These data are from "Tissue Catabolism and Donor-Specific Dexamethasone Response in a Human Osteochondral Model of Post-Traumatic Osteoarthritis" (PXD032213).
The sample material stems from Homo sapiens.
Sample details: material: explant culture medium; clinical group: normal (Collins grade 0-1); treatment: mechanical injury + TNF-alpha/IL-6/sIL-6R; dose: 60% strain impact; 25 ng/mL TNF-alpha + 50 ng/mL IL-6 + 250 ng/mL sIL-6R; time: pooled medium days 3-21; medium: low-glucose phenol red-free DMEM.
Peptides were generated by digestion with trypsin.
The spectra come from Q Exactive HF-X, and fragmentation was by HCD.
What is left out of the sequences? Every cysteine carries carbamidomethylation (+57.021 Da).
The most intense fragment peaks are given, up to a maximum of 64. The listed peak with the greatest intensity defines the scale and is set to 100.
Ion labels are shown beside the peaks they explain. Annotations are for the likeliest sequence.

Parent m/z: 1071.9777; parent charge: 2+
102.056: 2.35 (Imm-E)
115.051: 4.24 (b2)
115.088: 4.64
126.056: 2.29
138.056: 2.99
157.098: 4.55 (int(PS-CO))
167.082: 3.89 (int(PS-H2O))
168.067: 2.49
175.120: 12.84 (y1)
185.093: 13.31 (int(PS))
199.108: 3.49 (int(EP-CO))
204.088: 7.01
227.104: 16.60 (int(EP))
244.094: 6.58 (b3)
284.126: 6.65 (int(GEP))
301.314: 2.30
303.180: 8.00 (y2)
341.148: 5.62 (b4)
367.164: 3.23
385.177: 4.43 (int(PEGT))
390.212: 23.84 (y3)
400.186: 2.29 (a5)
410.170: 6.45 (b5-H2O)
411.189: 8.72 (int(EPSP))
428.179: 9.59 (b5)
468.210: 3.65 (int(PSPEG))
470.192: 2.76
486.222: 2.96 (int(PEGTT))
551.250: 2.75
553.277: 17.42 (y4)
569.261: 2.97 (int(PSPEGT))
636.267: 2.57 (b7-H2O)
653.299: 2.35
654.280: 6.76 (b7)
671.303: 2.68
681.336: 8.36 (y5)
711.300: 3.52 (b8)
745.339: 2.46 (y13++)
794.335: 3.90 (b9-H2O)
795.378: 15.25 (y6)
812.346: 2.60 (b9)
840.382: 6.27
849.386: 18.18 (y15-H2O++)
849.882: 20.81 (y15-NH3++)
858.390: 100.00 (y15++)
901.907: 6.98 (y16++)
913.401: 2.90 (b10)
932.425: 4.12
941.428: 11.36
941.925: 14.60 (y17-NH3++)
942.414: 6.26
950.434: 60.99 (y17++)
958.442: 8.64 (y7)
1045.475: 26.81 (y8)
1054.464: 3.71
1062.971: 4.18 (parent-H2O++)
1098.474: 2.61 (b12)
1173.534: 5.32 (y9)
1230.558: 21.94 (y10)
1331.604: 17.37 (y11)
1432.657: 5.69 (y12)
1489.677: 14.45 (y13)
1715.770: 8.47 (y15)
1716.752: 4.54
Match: GGEPSPEGTTGQSYNQYSQR
ID confidence: firm, 99%
Runners-up: n/a
Mods: none; Chemical formula: C88H131N27O36; Monoisotopic mass: 2141.9250 Da; Precursor mass error: +7.4 ppm; Explained intensity: 89%; Bond coverage: 17 of 19; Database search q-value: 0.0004; Protein: Fibronectin (FN1, P02751); Position in protein: 2428-2447; Taxon: Homo sapiens; Specificity: one end was not made by the enzyme; Order not fixed by the main ion series: P6-E7